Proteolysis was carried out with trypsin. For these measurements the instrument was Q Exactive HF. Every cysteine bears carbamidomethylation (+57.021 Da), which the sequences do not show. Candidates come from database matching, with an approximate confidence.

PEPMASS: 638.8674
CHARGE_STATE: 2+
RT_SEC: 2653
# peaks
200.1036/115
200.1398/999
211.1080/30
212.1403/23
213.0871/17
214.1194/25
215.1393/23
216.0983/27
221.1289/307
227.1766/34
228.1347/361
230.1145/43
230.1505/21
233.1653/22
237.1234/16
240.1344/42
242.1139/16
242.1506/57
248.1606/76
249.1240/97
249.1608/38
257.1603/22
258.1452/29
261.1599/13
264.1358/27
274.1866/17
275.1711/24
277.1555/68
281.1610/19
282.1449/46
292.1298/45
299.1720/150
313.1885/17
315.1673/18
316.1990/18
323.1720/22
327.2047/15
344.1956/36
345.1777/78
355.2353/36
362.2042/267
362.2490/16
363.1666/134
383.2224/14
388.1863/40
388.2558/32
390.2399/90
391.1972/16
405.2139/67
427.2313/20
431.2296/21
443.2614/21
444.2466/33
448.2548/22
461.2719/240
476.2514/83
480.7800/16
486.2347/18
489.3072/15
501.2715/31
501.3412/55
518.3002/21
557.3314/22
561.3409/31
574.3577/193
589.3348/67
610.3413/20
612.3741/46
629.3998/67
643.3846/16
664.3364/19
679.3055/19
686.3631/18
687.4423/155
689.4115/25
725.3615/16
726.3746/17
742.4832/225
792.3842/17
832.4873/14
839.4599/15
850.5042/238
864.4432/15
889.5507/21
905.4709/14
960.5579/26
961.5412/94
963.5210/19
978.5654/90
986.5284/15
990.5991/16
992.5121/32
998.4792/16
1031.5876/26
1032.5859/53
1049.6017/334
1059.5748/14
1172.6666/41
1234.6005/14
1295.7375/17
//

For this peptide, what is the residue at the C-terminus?
Lysine (K)

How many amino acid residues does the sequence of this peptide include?
Residue count: 11.

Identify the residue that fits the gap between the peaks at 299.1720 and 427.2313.
A gap of 128.0593 fits glutamine (Q), residue mass 128.0586.

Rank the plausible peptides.
NIAQYLLVNTK
Confidence in the match: 0.99

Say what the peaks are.
m/z 200.1036: int(AQ)
m/z 200.1398: a2
m/z 211.1080: b2-NH3
m/z 214.1194: int(VN)
m/z 216.0983: int(NT)
m/z 227.1766: int(LL)
m/z 228.1347: b2
m/z 230.1505: y2-H2O
m/z 248.1606: y2
m/z 249.1608: int(YL-CO)
m/z 264.1358: int(QY-CO)
m/z 277.1555: int(YL)
m/z 281.1610: b3-H2O
m/z 282.1449: b3-NH3
m/z 292.1298: int(QY)
m/z 299.1720: b3
m/z 313.1885: int(IAQ)
m/z 315.1673: int(VNT)
m/z 327.2047: int(LVN)
m/z 344.1956: y3-H2O
m/z 345.1777: y3-NH3
m/z 362.2042: y3
m/z 363.1666: int(AQY)
m/z 390.2399: int(YLL)
m/z 405.2139: int(QYL)
m/z 427.2313: b4
m/z 443.2614: y4-H2O
m/z 444.2466: y4-NH3
m/z 461.2719: y4
m/z 476.2514: int(IAQY)
m/z 480.7800: y8-H2O++
m/z 489.3072: int(YLLV)
m/z 518.3002: int(QYLL)
m/z 557.3314: y5-NH3
m/z 574.3577: y5
m/z 687.4423: y6
m/z 832.4873: y7-H2O
m/z 850.5042: y7
m/z 960.5579: y8-H2O
m/z 961.5412: y8-NH3
m/z 978.5654: y8
m/z 1031.5876: y9-H2O
m/z 1049.6017: y9

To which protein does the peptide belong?
Serine protease inhibitor 77Ba-like (LOC113509434, A0A6J1W790), residues 112 to 122.